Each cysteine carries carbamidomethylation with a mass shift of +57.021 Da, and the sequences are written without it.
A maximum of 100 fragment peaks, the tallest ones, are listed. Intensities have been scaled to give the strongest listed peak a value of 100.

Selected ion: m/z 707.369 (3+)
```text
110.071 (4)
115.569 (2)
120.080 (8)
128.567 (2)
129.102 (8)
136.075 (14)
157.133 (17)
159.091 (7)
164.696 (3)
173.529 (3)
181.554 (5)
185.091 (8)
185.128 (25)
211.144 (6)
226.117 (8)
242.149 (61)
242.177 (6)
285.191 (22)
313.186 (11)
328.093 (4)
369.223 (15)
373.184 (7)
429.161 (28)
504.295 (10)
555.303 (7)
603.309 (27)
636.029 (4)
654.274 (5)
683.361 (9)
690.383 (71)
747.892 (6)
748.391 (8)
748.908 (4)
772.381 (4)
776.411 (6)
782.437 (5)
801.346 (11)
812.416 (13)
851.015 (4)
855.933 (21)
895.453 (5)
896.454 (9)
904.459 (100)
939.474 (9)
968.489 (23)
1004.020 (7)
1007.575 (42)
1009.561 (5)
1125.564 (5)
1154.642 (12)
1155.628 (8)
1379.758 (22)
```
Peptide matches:
1. LAGAPSEDPQFPKVQWPPR, high
Chemical formula: C98H146N26O27 | Matched intensity: 78% | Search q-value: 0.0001 | Species: Homo sapiens | Order taken from the database: L1-A2, P9-Q10, P12-K13, P17-R19
Peak assignments: 369.223 -> y3+, 555.303 -> y4+, 683.361 -> y5+, 782.437 -> y6+, 1007.575 -> y8+, 504.295 -> y8++, 1154.642 -> y9+, 1379.758 -> y11+, 690.383 -> y11++, 747.892 -> y12++, 812.416 -> y13++, 855.933 -> y14++, 904.459 -> y15++, 968.489 -> y17++, 185.128 -> b2+, 242.149 -> b3+, 313.186 -> b4+, 895.453 -> y15-H2O++, 157.133 -> a2+, 285.191 -> a4+, 185.091 -> internal-PS, 226.117 -> internal-PQ, 373.184 -> internal-PQF, 429.161 -> internal-PSED, 654.274 -> internal-PSEDPQ, 120.080 -> immonium F, 159.091 -> immonium W, 748.391 -> y12++ isotope

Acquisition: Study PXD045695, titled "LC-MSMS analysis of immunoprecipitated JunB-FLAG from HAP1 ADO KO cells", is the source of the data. Source organism: Homo sapiens. Conditions of this sample: strain: HAP1; material: cells; genotype: ADO knockout, transfected with JUNB-FLAG plasmid; health: chronic myelogenous leukemia derived cell line; treatment: non-targeting control siRNA; dose: 25 nM siRNA; medium: IMDM; extract: JUNB-FLAG immunoprecipitation (Flag-Trap), Arg-C digest. Spectra were acquired by HCD fragmentation; the instrument was Orbitrap Eclipse.